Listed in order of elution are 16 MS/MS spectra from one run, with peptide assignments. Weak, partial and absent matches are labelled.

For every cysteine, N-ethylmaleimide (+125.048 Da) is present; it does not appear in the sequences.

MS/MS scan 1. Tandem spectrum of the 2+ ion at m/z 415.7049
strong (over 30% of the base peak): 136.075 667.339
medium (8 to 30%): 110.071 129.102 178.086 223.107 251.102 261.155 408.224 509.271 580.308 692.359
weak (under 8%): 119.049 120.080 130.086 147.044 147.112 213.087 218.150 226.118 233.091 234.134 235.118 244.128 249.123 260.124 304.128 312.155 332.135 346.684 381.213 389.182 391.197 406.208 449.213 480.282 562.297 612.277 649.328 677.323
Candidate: YSATFNK
Estimated confidence: high, 99%
Lower-ranked matches: none
Modified residues: none | Molecular formula: C38H55N9O12 | Precursor mass error: -2.1 ppm | Share of listed intensity explained: 75%
Marked peaks:
immonium F: 120.080
y1-H2O: 129.102
y1-NH3: 130.086
immonium Y: 136.075
y1: 147.112
a2: 223.107
b2-H2O: 233.091
y2-NH3: 244.128
internal-TF: 249.123
b2: 251.102
internal-SAT: 260.124
y2: 261.155
b3-H2O: 304.128
y3-NH3: 391.197
y3: 408.224
y4: 509.271
y5-H2O: 562.297
y5: 580.308
y6-H2O: 649.328
y6: 667.339

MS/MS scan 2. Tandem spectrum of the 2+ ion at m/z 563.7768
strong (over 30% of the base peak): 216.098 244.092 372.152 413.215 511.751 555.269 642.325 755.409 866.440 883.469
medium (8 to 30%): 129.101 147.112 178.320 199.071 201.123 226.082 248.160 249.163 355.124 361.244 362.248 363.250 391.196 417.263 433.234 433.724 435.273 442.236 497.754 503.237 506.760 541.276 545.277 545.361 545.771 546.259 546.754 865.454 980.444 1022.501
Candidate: NEQITQHEK
Estimated confidence: high, 99%
Lower-ranked matches: none
Modified residues: none | Molecular formula: C46H75N15O18 | Precursor mass error: -2.1 ppm | Share of listed intensity explained: 67% | Termini: one end was not made by the enzyme
Marked peaks:
y1-H2O: 129.101
y1: 147.112
a2: 216.098
b2-H2O: 226.082
b2: 244.092
b3-NH3: 355.124
b3: 372.152
y3: 413.215
y7-H2O^2: 433.234
y7-NH3^2: 433.724
y7^2: 442.236
y8-H2O^2: 497.754
y8^2: 506.760
y4: 541.276
prec-NH3^2: 555.269
y5: 642.325
y6: 755.409
y7-H2O: 865.454
y7-NH3: 866.440
y7: 883.469
b8: 980.444

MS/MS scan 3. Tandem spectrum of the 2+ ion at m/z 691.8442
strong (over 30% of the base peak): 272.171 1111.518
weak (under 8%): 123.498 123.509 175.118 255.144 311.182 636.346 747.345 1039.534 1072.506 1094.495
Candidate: PGRPIDTMAGDPR
Estimated confidence: fairly high, 90%
Lower-ranked matches: none
Modified residues: none | Molecular formula: C57H95N19O19S | Precursor mass error: -2.4 ppm | Share of listed intensity explained: 97% | Source protein: Large ribosomal subunit protein mL40 (FGENESH: predicted gene_5.458, A0A0K3CEQ8)
Marked peaks:
y1: 175.118
y2-NH3: 255.144
y2: 272.171
b3: 311.182
b6: 636.346
y7: 747.345
y10: 1072.506
b11-NH3: 1094.495
b11: 1111.518

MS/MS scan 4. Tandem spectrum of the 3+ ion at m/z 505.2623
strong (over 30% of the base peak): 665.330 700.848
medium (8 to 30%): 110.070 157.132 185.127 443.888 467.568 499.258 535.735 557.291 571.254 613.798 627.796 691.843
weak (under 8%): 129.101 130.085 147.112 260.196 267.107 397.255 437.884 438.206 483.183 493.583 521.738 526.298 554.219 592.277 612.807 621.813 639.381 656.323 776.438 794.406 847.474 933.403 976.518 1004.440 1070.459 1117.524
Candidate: LASEHEAHLEHIK
Estimated confidence: high, 99%
Lower-ranked matches: none
Modified residues: none | Molecular formula: C66H104N20O21 | Precursor mass error: -2.3 ppm | Share of listed intensity explained: 87% | Termini: one end was not made by the enzyme
Marked peaks:
immonium H: 110.070
y1-H2O: 129.101
y1-NH3: 130.085
y1: 147.112
a2: 157.132
b2: 185.127
y2: 260.196
internal-EH: 267.107
y3: 397.255
b8^2: 438.206
y11^3: 443.888
y12^3: 467.568
internal-SEHE: 483.183
prec-H2O^3: 499.258
y4: 526.298
y9^2: 557.291
y10-H2O^2: 612.807
y10^2: 621.813
b11^2: 627.796
y5: 639.381
y11-H2O^2: 656.323
y11^2: 665.330
y12-H2O^2: 691.843
y12^2: 700.848
y6: 776.438
y7: 847.474
y8: 976.518
b10: 1117.524

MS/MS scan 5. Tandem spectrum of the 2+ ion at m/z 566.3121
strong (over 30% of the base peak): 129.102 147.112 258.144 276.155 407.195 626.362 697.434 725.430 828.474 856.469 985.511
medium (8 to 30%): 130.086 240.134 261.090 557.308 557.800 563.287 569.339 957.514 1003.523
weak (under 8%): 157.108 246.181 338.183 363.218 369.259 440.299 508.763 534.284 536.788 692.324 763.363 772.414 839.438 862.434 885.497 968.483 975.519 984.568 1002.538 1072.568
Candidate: RLVAEGVMEK
Estimated confidence: high, 99%
Lower-ranked matches: none
Modified residues: none | Molecular formula: C48H86N14O15S | Precursor mass error: -1.9 ppm | Share of listed intensity explained: 91%
Marked peaks:
y1-H2O: 129.102
y1-NH3: 130.086
y1: 147.112
y2-H2O: 258.144
internal-ME: 261.090
y2: 276.155
b7^2: 363.218
b3: 369.259
y3: 407.195
b4: 440.299
prec-H2O^2: 557.308
prec-NH3^2: 557.800
y5: 563.287
b5: 569.339
b6: 626.362
y6: 692.324
a7: 697.434
b7: 725.430
y7: 763.363
a8: 828.474
b8-NH3: 839.438
b8: 856.469
y8: 862.434
y9-H2O: 957.514
b9-NH3: 968.483
y9: 975.519
b9: 985.511

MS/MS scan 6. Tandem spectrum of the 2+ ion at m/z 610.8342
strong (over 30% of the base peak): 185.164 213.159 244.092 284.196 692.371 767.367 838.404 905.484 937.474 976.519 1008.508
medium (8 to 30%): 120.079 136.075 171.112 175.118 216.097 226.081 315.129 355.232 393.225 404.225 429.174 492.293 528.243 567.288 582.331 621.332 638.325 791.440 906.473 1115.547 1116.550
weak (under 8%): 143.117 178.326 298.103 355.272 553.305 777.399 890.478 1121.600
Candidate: VLAVAEAYSAAR
Estimated confidence: high, 99%
Lower-ranked matches: none
Modified residues: none | Molecular formula: C54H89N15O17 | Precursor mass error: -1.8 ppm | Share of listed intensity explained: 56% | Termini: one end was not made by the enzyme
Marked peaks:
immonium Y: 136.075
internal-AV-CO: 143.117
internal-AV: 171.112
y1: 175.118
a2: 185.164
b2: 213.159
b3: 284.196
internal-LAVA: 355.232
y4: 404.225
y5: 567.288
y6: 638.325
y7: 767.367
y8: 838.404
y9: 937.474
y10: 1008.508
y11: 1121.600

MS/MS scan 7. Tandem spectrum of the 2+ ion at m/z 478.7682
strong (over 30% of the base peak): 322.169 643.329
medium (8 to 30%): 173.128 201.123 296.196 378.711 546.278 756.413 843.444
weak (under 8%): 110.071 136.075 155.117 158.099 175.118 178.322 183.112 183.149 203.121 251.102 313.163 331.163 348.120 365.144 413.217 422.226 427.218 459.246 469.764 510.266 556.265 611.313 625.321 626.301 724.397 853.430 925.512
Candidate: LSLPSHFR
Estimated confidence: high, 99%
Lower-ranked matches: none
Modified residues: none | Molecular formula: C44H69N13O11 | Precursor mass error: -2.2 ppm | Share of listed intensity explained: 90% | Termini: one end was not made by the enzyme
Marked peaks:
immonium H: 110.071
a2: 173.128
y1: 175.118
b2-H2O: 183.112
b2: 201.123
b3-H2O: 296.196
y5-H2O^2: 313.163
y5^2: 322.169
y6^2: 378.711
y7-H2O^2: 413.217
y7^2: 422.226
y3: 459.246
prec-H2O^2: 469.764
y4: 546.278
y5-H2O: 625.321
y5-NH3: 626.301
y5: 643.329
y6: 756.413
y7: 843.444

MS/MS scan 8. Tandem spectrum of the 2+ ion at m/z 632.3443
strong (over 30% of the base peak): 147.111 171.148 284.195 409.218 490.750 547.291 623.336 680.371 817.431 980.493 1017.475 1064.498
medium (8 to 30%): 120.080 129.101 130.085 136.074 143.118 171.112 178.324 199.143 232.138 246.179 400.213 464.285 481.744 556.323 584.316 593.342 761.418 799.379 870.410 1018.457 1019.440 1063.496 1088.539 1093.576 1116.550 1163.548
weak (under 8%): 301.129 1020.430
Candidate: GLIYHSTFIGR
Estimated confidence: high, 99%
Lower-ranked matches: none
Modified residues: none | Molecular formula: C59H90N16O15 | Precursor mass error: -2.5 ppm | Share of listed intensity explained: 57% | Termini: one end was not made by the enzyme
Marked peaks:
immonium F: 120.080
immonium Y: 136.074
a2: 143.118
b2: 171.112
y2: 232.138
b3: 284.195
internal-YH: 301.129
y7-H2O^2: 400.213
y7^2: 409.218
y8-H2O^2: 481.744
y8^2: 490.750
y9^2: 547.291
a5: 556.323
b5: 584.316
y5: 593.342
prec-H2O^2: 623.336
y6: 680.371
y7: 817.431
y8: 980.493
y9: 1093.576

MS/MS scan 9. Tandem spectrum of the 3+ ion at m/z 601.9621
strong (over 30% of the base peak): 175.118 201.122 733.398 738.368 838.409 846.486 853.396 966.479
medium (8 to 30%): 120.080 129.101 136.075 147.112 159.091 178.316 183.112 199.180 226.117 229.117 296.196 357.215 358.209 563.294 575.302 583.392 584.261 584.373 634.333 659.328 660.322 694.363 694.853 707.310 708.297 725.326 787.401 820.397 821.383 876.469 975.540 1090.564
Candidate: QVDHSTGIIDYDALEK
Estimated confidence: fairly high, 90%
Lower-ranked matches: none
Modified residues: none | Molecular formula: C78H122N20O29 | Precursor mass error: -2.3 ppm | Share of listed intensity explained: 50% | Termini: one end was not made by the enzyme
Marked peaks:
y1-H2O: 129.101
immonium Y: 136.075
y1: 147.112
internal-ID-CO: 201.122
internal-ID: 229.117
y5: 575.302
b7-H2O: 707.310
b7-NH3: 708.297
b7: 725.326
y6: 738.368
b8-H2O: 820.397
b8-NH3: 821.383
b8: 838.409
y7: 853.396
y8: 966.479

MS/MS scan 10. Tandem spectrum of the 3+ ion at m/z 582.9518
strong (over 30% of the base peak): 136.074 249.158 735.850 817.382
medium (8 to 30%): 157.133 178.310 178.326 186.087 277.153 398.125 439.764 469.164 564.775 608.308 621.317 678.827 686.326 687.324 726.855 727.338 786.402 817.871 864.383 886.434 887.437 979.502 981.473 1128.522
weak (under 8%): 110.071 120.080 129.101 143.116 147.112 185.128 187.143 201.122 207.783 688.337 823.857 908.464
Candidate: LYNDLFDHEQLRPS
Estimated confidence: fairly high, 90%
Lower-ranked matches: none
Modified residues: none | Molecular formula: C78H115N21O25 | Precursor mass error: -2.1 ppm | Share of listed intensity explained: 58% | Termini: one end was not made by the enzyme
Marked peaks:
immonium H: 110.071
immonium F: 120.080
immonium Y: 136.074
a2: 249.158
b2: 277.153
y9^2: 564.775
y10^2: 621.317
y11^2: 678.827
y12-NH3^2: 727.338
y12^2: 735.850
y13^2: 817.382
b7-NH3: 864.383
y8: 981.473

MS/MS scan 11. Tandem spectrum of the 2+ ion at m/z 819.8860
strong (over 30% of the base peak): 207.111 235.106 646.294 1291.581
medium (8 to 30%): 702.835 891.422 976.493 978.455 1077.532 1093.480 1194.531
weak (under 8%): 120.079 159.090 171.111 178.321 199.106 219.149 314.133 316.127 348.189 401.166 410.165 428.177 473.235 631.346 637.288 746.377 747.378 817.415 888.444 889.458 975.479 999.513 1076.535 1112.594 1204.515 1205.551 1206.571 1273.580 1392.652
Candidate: SFIPTDSPGTYYYK
Estimated confidence: high, 99%
Lower-ranked matches: none
Modified residues: none | Molecular formula: C78H107N15O24 | Precursor mass error: -2.4 ppm | Share of listed intensity explained: 75% | Termini: one end was not made by the enzyme
Marked peaks:
immonium F: 120.079
internal-PT-CO: 171.111
internal-PT: 199.106
a2: 207.111
b2: 235.106
internal-PTD: 314.133
b3: 348.189
internal-PTDS: 401.166
internal-TYY: 428.177
y3: 473.235
y11-H2O^2: 637.288
y11^2: 646.294
y12^2: 702.835
y7: 891.422
y8: 978.455
y9: 1093.480
y10: 1194.531
y11-H2O: 1273.580
y11: 1291.581

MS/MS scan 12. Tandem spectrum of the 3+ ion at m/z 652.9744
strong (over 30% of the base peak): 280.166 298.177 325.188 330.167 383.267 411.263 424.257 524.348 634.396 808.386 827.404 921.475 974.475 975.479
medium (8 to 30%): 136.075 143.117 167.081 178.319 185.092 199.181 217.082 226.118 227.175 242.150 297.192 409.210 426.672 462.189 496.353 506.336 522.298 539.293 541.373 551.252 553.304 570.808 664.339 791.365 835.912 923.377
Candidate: GLDPSTQEAIIQQEFEK with an aluminium ion in place of three protons (+23.958 Da) (unlocalised)
Estimated confidence: low, 40%
Lower-ranked matches: none
Marked peaks:
a2: 143.117
y9^2: 553.304
y6-NH3: 791.365
y6: 808.386
y14-H2O^2: 827.404
y7: 921.475
b9: 923.377

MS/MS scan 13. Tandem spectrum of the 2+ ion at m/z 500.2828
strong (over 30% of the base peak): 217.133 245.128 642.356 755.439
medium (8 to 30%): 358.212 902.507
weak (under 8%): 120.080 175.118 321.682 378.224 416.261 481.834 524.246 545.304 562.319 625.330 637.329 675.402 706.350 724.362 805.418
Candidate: PFLPELQR
Estimated confidence: fairly high, 90%
Lower-ranked matches: PFLPPSSVR - very low, 5%
Different peptides fit this precursor.
Modified residues: none | Molecular formula: C47H74N12O12 | Precursor mass error: -3.9 ppm | Share of listed intensity explained: 94% | Termini: one end was not made by the enzyme
Marked peaks (best match):
immonium F: 120.080
y1: 175.118
a2: 217.133
b2: 245.128
y5^2: 321.682
b3: 358.212
y6^2: 378.224
y3: 416.261
y4: 545.304
y5-NH3: 625.330
y5: 642.356
y6: 755.439
y7: 902.507

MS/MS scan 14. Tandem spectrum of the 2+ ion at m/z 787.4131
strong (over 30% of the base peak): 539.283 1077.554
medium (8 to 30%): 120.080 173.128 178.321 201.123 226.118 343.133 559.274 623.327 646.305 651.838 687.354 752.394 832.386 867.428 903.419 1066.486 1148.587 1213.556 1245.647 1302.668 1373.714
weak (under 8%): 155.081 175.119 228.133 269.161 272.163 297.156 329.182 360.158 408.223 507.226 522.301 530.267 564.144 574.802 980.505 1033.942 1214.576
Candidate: SLAGPAPIDTESFLR
Estimated confidence: high, 99%
Lower-ranked matches: none
Modified residues: none | Molecular formula: C70H112N18O23 | Precursor mass error: -2.0 ppm | Share of listed intensity explained: 74% | Termini: one end was not made by the enzyme
Marked peaks:
immonium F: 120.080
internal-GP: 155.081
a2: 173.128
y1: 175.119
b2: 201.123
internal-AGP: 226.118
b3: 272.163
internal-AGPA: 297.156
b4: 329.182
b5-H2O: 408.223
y4: 522.301
y9^2: 539.283
y10^2: 574.802
y11^2: 623.327
y12^2: 651.838
y13^2: 687.354
y6: 752.394
y7: 867.428
y8: 980.505
y9: 1077.554
y10: 1148.587
y11: 1245.647
y12: 1302.668
y13: 1373.714

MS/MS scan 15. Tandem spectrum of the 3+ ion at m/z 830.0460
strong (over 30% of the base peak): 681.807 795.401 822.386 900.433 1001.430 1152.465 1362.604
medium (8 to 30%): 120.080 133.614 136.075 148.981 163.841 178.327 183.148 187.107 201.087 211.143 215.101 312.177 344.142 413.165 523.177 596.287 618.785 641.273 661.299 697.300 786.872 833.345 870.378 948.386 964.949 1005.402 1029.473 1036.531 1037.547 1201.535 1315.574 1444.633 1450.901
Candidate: ETAEEEGVAPIPIFGN[+0.9840]GDAYDHR
Estimated confidence: high, 98%
Lower-ranked matches: none
Modified residues: deamidation on N16 | Molecular formula: C108H158N28O40 | Precursor mass error: -1.1 ppm | Share of listed intensity explained: 58%
Marked peaks:
immonium F: 120.080
immonium Y: 136.075
internal-PI-CO: 183.148
internal-AE: 201.087
internal-PI: 211.143
y2: 312.177
b4-H2O: 413.165
y5: 661.299
y12^2: 681.807
y14^2: 786.872
y15^2: 822.386
y7: 833.345
y17^2: 900.433
y8: 948.386
y18^2: 964.949
y9: 1005.402
y19^2: 1029.473
y10: 1152.465
y12: 1362.604

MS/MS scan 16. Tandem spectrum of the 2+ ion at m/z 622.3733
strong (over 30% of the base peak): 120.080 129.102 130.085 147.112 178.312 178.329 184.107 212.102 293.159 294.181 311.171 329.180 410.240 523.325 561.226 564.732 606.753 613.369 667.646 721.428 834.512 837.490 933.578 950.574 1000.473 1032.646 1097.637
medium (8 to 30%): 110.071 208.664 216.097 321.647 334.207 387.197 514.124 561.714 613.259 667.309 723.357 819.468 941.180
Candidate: QT[-18.0106]VVLVTNLFK
Estimated confidence: fairly high, 90%
Lower-ranked matches: none
Modified residues: dehydration on T2 | Molecular formula: C59H98N14O15 | Precursor mass error: -1.3 ppm | Share of listed intensity explained: 72% | Source protein: BY PROTMAP: gi|472586193|gb|EMS23721.1| elongation factor 3 [Rhodosporidium toruloides NP11] gi|647397721|emb|CDR40957.1| RHTO0S05e09714g1_1 [Rhodosporidium toruloides] (FGENESH: predicted gene_12.262, A0A0K3CSR9)
Marked peaks:
immonium F: 120.080
y1-H2O: 129.102
y1-NH3: 130.085
y1: 147.112
a2: 184.107
b2: 212.102
internal-TN: 216.097
b3-H2O: 293.159
y2: 294.181
b3: 311.171
internal-TNL: 329.180
b4: 410.240
b5: 523.325
prec-H2O^2: 613.369
y6: 721.428
b8-H2O: 819.468
y7: 834.512
b8: 837.490
y8: 933.578
b9: 950.574
y9: 1032.646
b10: 1097.637

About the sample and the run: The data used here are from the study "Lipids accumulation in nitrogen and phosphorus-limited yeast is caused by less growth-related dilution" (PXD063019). The study's record names Yarrowia lipolytica and Rhodotorula toruloides. Cryomilled cells lysed in SDS, reduced, NEM-alkylated, methanol-chloroform precipitated, UPS2 spiked, LysC/trypsin digested, medium-pH reverse-phase fractionated into 24 fractions; label-free DDA on nLC-1200 with Orbitrap Fusion Lumos, 90-min gradient. Conditions of this sample: strain: IFO0880; material: cells; method: label-free data-dependent acquisition, Orbitrap Fusion Lumos. Cleaved with trypsin. The fragments were produced by HCD.